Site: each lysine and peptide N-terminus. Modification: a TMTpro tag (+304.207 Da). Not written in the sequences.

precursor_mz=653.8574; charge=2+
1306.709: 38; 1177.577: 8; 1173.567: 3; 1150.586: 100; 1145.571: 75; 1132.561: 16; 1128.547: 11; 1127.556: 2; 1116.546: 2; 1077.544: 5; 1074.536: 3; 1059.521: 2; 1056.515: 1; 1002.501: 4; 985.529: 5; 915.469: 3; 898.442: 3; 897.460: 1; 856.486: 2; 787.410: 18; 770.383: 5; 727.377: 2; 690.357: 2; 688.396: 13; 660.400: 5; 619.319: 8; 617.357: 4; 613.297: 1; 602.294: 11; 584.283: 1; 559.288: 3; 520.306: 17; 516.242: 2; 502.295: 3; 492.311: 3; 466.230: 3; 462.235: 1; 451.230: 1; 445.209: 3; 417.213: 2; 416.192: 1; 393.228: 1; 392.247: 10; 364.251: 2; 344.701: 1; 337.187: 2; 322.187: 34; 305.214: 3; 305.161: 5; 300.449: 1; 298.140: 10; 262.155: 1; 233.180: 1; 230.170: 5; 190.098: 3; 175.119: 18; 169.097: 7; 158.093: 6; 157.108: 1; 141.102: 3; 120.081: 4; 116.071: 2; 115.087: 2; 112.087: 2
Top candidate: SQPAPAEFR
Probability correct: 0.99
Not ruled out: none found
Modified residues: only the fixed ones
Explained intensity: 47%
Backbone bonds with an ion: 7 of 8
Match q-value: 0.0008
Species: Homo sapiens
Residues whose order the peaks leave open: P5-A6
Assigned peaks:
175.119: y1
322.187: y2
451.230: y3
619.319: y5
690.357: y6
787.410: y7
915.469: y8
392.247: b1
520.306: b2
617.357: b3
688.396: b4
856.486: b6
985.529: b7
157.108: y1-H2O
158.093: y1-NH3
305.161: y2-NH3
602.294: y5-NH3
770.383: y7-NH3
897.460: y8-H2O
898.442: y8-NH3
502.295: b2-H2O
364.251: a1
492.311: a2
660.400: a4
1306.709: p
298.140: internal PAE
337.187: internal PAPA
445.209: internal PAEF
466.230: internal PAPAE
613.297: internal PAPAEF
112.087: R-NH3 immonium
120.081: F immonium
305.214: cleaved tag

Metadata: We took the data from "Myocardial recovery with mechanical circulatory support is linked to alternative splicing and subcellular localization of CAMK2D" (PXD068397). Derived from Homo sapiens. Enzyme: trypsin. The instrument in this experiment was Q Exactive HF-X. Fragment m/z values are singly charged equivalents where a charge could be assigned, and as recorded otherwise.